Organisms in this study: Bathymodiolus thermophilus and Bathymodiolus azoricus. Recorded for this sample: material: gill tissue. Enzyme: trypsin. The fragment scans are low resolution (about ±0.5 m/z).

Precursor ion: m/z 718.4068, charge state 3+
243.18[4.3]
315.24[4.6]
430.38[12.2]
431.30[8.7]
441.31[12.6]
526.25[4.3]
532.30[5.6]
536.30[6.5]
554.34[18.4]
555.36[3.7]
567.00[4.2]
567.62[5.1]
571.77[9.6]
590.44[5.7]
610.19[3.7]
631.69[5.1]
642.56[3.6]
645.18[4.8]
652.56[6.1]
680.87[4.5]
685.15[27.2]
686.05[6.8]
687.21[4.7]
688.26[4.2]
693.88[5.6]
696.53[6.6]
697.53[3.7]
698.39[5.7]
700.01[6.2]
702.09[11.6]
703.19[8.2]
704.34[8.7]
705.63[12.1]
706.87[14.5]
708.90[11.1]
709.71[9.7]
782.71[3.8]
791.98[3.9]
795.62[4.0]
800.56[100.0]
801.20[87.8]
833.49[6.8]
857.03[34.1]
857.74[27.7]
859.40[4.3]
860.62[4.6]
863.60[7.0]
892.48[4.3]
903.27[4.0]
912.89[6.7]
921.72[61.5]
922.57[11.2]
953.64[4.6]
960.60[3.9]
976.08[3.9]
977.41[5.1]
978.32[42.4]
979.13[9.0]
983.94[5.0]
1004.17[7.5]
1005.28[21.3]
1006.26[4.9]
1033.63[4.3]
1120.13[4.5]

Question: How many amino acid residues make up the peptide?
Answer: The peptide is 21 residues long.

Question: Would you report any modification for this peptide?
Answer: No.

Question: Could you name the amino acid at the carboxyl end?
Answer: That is lysine (K).

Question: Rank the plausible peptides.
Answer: TPIEIPAGIEVSLKDSSVAVK [99%]

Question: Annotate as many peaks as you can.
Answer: 800.56 is y16^2 | 921.72 is y18^2 | 978.32 is y19^2 | 857.03 is y17^2 | 685.15 is y20^3 | 554.34 is b5 | 441.31 is b4 | 705.63 is y7 | 571.77 is y17^3 | 704.34 is b7-18 | 1004.17 is b20^2 | 833.49 is y8 | 536.30 is b5-18 | 590.44 is y6 | 631.69 is y12^2 | 1033.63 is y10 | 892.48 is b9 | 567.00 is y11^2 | 782.71 is b15^2 | 555.36 is b5 13C

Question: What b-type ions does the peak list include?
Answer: b4, b5, b9, b15 and b20.

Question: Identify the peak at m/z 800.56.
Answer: Ion y16^2 is the peak at m/z 800.56: the last 16 residues (PAGIEVSLKDSSVAVK), charge 2+.

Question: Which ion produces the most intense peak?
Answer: The ion at m/z 800.56 is y16^2, corresponding to the last 16 residues (PAGIEVSLKDSSVAVK), charge 2+.